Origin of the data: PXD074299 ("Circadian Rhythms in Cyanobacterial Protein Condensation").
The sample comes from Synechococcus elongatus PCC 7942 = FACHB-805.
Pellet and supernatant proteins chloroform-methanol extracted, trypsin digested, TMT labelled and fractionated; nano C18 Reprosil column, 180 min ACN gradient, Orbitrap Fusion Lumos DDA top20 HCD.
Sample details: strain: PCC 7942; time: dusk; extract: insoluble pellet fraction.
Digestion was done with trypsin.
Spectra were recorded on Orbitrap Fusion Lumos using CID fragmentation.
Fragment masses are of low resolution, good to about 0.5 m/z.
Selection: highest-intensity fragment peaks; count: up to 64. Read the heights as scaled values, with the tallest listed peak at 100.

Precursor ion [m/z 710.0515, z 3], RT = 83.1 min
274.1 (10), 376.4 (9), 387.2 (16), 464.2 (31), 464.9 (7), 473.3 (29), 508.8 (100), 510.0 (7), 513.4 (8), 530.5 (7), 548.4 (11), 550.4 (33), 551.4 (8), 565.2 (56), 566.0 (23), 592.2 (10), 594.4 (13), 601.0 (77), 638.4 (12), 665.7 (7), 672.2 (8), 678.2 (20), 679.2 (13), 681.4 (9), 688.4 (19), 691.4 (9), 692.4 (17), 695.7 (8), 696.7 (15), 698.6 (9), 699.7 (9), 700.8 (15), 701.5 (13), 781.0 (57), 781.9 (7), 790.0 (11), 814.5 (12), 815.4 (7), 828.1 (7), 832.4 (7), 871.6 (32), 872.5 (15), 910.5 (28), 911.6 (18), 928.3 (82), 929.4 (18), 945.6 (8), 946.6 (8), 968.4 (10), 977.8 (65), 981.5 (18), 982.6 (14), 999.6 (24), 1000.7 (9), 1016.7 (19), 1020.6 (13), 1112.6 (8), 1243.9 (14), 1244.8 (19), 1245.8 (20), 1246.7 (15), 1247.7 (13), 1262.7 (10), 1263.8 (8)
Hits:
1. [+229.1629]-C[+57.0215]AAGVGSLAIANTYYLVR | very strong
Modifications: a TMT 6/10/11-plex tag on the N-terminus and carbamidomethylation on C1
Calculated monoisotopic mass: 2127.1350 Da
Precursor mass error: -1.1 ppm
Bonds covered: 12 of 17
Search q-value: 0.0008
Source protein: Iron deficiency-induced protein A (idiA, Q31L64)
Position in protein: 225-242
Observed mass: 2127.133 Da
Peptide ends: one end was not made by the enzyme
Order not fixed by the main ion series: C1-V5, T13-Y14
Peak identities: {"274.1": "y2", "387.2": "y3", "464.9": "y7^2", "508.8": "b9^2", "550.4": "y4", "551.4": "y4 iso1", "565.2": "b10^2", "601.0": "b11^2", "688.4": "b5", "692.4": "y12^2", "781.0": "b14-18^2", "790.0": "b14^2 or y15-18^2", "814.5": "y6", "815.4": "y6 iso1", "832.4": "b7", "871.6": "b15^2", "910.5": "y7-18", "911.6": "y7-18 iso1", "928.3": "b16^2", "945.6": "b8", "977.8": "b17^2", "981.5": "y8-18", "982.6": "y8-18 iso1", "999.6": "y8", "1000.7": "y8 iso1", "1016.7": "b9", "1112.6": "y9"}